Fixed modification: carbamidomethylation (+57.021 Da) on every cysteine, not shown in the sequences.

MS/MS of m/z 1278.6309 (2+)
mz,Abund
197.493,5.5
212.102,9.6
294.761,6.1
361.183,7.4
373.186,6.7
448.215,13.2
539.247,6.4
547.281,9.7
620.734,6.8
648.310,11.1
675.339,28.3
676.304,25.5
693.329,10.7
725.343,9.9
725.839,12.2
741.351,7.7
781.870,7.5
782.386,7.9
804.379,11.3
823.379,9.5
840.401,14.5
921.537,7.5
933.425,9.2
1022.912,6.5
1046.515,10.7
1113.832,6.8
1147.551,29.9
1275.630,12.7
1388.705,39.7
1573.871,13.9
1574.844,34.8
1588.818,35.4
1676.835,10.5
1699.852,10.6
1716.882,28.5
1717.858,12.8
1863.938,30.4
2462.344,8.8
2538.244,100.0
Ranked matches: {"QALNEHFQSILQTLEEQVSGER": "90%"}
Mods: none
Molecular formula: C109H174N32O39
Calculated monoisotopic mass: 2555.2616 Da
Explained intensity: 54%
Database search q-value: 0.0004
Source protein: Amyloid beta precursor like protein 1 (APLP1, P51693)
Residues: 348-369
Protein's organism: Homo sapiens
Measured neutral mass: 2555.247 Da
Residues whose order the peaks leave open: Q1-H6, S9-I10, G20-R22
Assignments: 361.183 = y3, 448.215 = y4, 539.247 = b5-NH3, 547.281 = y5, 675.339 = y6, 676.304 = b6-NH3, 693.329 = b6, 804.379 = y7, 823.379 = b7-NH3, 840.401 = b7, 933.425 = y8, 1046.515 = y9, 1147.551 = y10, 1275.630 = y11, 1388.705 = y12, 1588.818 = y14, 1699.852 = y15-NH3, 1716.882 = y15, 1863.938 = y16

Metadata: The specimen is from Homo sapiens. Sample details: material: cerebrospinal fluid. Digestion was done with trypsin. Data acquired on Q Exactive. Charge deconvolution was applied to those fragments whose charge was readable.